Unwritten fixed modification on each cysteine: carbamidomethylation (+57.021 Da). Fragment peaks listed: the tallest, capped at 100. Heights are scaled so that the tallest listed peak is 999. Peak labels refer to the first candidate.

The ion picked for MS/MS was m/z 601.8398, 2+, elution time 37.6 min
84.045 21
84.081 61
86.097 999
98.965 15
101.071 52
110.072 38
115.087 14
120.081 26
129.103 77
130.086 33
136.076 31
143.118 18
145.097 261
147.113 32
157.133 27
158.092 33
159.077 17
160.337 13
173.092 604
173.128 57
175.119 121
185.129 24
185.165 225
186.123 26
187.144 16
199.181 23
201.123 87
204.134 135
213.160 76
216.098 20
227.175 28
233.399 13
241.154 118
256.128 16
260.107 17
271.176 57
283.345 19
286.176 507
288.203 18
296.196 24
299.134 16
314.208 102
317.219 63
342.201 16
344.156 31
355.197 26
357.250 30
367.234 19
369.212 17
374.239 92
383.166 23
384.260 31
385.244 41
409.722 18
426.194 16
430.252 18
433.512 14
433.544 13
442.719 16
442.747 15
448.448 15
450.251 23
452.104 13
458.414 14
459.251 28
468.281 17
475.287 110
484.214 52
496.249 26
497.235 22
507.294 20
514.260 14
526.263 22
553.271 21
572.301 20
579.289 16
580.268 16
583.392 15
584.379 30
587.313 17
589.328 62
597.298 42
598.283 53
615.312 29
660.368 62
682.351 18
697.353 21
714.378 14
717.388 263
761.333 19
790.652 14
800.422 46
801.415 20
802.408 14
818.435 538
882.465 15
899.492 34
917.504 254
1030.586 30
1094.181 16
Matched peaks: [(147.113, "y(1)"), (204.134, "y(2)"), (317.219, "y(3)"), (374.239, "y(4)"), (475.287, "y(5)"), (589.328, "y(6)"), (660.368, "y(7)"), (717.388, "y(8)"), (818.435, "y(9)"), (409.722, "y(9)^2"), (917.504, "y(10)"), (459.251, "y(10)^2"), (1030.586, "y(11)"), (173.092, "b(2)"), (286.176, "b(3)"), (385.244, "b(4)"), (129.103, "y(1)-H2O"), (130.086, "y(1)-NH3"), (186.123, "y(2)-H2O"), (572.301, "y(6)-NH3"), (800.422, "y(9)-H2O"), (801.415, "y(9)-NH3"), (899.492, "y(10)-H2O"), (450.251, "y(10)-H2O^2"), (367.234, "b(4)-H2O"), (468.281, "b(5)-H2O"), (145.097, "a(2)"), (357.250, "a(4)"), (157.133, "int. AI-CO"), (159.077, "int. TG"), (173.128, "int. VT-CO"), (185.129, "int. AI"), (185.165, "int. IV-CO"), (201.123, "int. VT"), (213.160, "int. IV"), (216.098, "int. NT"), (296.196, "int. IVT-H2O"), (314.208, "int. IVT"), (344.156, "int. TGAN"), (84.081, "imm K-NH3"), (86.097, "imm L/I")]
Possible identities:
* TAIVTGANTGIGK (99%)
Modifications: none | Theoretical neutral mass: 1201.6667 Da | Matched intensity: 78% | Bonds covered: 11 of 12 | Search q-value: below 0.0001

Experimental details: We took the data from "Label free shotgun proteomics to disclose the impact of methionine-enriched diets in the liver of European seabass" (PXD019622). Taxon: Dicentrarchus labrax. Sample details: material: liver; time: 85 days of feeding. Cleaved with trypsin. Acquisition was done on Q Exactive.